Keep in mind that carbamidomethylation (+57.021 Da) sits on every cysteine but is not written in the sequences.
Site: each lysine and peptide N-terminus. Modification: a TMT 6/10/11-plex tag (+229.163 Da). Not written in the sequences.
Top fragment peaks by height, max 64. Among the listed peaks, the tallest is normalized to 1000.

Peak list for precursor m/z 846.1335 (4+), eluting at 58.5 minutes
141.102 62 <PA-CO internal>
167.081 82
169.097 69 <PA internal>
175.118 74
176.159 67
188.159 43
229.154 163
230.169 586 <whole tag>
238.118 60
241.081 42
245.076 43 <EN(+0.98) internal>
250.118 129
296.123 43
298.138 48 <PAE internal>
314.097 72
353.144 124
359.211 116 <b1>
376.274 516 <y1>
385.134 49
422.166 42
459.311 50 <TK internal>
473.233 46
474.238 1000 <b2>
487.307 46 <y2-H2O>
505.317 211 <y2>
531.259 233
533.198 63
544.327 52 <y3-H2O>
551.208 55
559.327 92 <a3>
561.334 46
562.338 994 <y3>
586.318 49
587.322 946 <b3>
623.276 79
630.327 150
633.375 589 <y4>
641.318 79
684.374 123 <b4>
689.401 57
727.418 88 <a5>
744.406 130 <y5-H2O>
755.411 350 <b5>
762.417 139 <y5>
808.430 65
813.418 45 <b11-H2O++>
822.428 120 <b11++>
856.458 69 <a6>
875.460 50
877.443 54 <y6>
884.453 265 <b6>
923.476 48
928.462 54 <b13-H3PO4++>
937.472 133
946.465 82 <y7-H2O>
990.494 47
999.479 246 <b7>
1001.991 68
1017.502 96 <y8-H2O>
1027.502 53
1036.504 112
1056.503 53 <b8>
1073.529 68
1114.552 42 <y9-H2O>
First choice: EDLPAEN(+0.98)GETKT(+79.97)EES(+79.97)PASDEAGEK (confidence 0.90)
Molecular formula: C126[13C]12H222N29[15N]3O61P2; Calculated mass: 3380.5042 Da; Mass error: +0.2 ppm; Cleavages seen: 15 of 23; Protein match: Non-histone chromosomal protein HMG-14 (HMGN1, P05114); Protein positions: 72-95

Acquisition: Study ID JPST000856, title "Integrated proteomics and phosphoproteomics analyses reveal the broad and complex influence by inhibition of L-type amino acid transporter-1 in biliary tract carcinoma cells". The specimen is from Homo sapiens. Proteolytic enzyme: trypsin. Spectra were acquired on Q Exactive.